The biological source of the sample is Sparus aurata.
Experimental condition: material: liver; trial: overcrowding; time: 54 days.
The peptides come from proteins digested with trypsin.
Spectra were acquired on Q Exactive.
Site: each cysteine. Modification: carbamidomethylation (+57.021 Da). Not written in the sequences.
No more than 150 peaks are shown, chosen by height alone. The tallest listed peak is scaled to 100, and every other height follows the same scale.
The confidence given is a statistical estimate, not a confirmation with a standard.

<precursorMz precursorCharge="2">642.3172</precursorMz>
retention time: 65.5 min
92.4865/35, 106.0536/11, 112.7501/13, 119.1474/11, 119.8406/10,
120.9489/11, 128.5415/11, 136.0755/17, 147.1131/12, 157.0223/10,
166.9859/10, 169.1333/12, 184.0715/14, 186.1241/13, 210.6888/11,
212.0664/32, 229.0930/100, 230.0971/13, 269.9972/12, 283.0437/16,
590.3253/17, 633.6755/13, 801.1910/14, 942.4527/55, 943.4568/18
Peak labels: y_1 147.1131, y_8 942.4527, b_2 229.0930, b_2-NH3 212.0664, imm(Y) 136.0755, b_2 M+1 230.0971, y_8 M+1 943.4568
Call: NNIPYFETSAK
How sure: probable, 90%
Modifications: none | Precursor error: +0.4 ppm | Source protein: RAB7a, member RAS oncogene family (RAB7A, A0A671VE81) | Protein positions: 147-157 | Organism: Sparus aurata | Measured neutral mass: 1282.620 Da | Residues the ladder does not order: P4-A10